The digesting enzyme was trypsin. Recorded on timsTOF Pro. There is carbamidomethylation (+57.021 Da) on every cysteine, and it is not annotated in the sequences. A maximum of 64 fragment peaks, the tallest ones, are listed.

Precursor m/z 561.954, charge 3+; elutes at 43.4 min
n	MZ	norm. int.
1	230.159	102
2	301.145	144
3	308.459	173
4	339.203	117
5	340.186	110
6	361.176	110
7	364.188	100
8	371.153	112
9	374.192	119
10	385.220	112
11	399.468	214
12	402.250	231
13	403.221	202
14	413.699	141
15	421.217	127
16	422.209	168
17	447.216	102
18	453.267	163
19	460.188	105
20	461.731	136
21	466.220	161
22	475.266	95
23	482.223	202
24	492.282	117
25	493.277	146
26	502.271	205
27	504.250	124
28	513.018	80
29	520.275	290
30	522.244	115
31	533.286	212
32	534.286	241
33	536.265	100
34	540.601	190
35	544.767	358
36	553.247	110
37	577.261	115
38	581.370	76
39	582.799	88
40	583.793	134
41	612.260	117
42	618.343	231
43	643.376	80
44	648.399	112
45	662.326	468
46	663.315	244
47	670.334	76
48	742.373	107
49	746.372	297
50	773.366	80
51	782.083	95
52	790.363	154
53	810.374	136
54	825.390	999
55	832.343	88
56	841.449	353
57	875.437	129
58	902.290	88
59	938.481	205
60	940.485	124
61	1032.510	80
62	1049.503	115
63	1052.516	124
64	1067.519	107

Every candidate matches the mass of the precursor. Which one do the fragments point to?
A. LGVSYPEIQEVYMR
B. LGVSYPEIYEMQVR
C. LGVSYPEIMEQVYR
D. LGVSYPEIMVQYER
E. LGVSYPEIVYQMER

Candidate B. Matched ions (b and y): 6 for A, 9 for B, 6 for C, 6 for D and 6 for E.

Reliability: very strong
Fragment matches: y3 402.25, y4 533.29, y5 662.33, y6 825.39, y7 938.48, y8 1067.52, y9(2+) 582.80, b5 520.28, b7 746.37, y3-17 385.22, y8-18 1049.50, b4-18 339.20, b5-18 502.27, b8-18 841.45, a5 492.28, int PEI 340.19